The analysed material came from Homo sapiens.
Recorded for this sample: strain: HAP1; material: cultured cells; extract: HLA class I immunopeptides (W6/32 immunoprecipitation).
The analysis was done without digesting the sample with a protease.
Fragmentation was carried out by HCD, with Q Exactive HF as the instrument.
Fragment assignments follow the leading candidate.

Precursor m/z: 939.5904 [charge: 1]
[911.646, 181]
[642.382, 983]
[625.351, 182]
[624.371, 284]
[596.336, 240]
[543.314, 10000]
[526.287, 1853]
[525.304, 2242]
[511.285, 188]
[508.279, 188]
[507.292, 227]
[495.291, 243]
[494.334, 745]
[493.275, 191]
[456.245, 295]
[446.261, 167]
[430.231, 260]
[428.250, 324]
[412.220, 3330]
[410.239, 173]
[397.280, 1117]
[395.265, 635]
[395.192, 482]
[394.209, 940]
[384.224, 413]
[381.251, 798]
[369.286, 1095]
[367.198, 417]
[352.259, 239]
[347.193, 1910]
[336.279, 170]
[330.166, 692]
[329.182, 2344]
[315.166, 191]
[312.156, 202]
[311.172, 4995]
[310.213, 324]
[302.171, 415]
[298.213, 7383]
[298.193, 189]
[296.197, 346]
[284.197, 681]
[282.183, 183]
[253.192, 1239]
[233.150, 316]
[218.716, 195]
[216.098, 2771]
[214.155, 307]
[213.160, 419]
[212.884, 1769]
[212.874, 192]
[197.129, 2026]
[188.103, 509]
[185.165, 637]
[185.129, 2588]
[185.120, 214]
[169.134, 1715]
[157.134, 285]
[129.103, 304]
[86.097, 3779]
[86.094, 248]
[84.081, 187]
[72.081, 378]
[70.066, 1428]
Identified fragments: 543.31 = y5, 298.21 = b3, 311.17 = int(PVN), 86.10 = imm L/I, 412.22 = int(PVNT), 216.10 = int(NT), 185.13 = b2, 329.18 = y3-H2O, 525.30 = y5-H2O, 197.13 = int(VP), 347.19 = y3, 526.29 = y5-NH3, 169.13 = int(VP-CO), 70.07 = imm P, 397.28 = b4, 369.29 = a4, 642.38 = y6, 381.25 = int(AIVP), 494.33 = b5, 284.20 = int(AIV), 185.17 = int(IV-CO), 188.10 = int(NT-CO), 213.16 = int(IV), 72.08 = imm V, 296.20 = int(VPV), 428.25 = y4-H2O, 310.21 = int(IVP), 233.15 = y2, 157.13 = a2, 624.37 = y6-H2O, 315.17 = int(VNT), 625.35 = y6-NH3, 410.24 = int(VPVN), 446.26 = y4
Peptide matches:
1. LAIVPVNTL (99%)
Molecular formula: C44H78N10O12; Error: +3.3 ppm; Intensity explained: 83%; Bonds covered: 6 of 8; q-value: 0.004; Species: Homo sapiens; Measured neutral mass: 938.583 Da